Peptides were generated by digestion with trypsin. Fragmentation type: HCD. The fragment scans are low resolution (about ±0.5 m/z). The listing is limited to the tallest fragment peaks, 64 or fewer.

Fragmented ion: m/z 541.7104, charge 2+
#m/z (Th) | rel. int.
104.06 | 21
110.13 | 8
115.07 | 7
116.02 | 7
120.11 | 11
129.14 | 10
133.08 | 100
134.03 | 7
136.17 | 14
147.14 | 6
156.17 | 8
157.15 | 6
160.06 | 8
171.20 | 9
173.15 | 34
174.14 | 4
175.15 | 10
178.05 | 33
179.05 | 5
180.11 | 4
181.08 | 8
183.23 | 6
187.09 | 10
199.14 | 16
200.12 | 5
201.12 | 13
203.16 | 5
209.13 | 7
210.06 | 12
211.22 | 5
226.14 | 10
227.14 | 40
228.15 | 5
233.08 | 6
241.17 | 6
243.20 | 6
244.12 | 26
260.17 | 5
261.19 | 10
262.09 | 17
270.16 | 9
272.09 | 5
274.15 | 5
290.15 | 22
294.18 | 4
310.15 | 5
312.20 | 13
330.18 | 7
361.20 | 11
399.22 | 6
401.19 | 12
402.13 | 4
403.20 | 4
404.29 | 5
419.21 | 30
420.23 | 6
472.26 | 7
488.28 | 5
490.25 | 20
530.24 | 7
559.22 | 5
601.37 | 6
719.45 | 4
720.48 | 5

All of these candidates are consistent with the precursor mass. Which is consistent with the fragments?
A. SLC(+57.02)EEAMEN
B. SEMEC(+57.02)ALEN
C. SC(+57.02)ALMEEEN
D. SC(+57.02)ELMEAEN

A.

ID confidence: firm
Annotation: 104.06 M immonium, 115.07 y1-H2O, 116.02 y1-NH3, 133.08 y1, 173.15 a2, 201.12 b2, 244.12 y2-H2O, 262.09 y2, 361.20 b3, 472.26 b4-H2O, 490.25 b4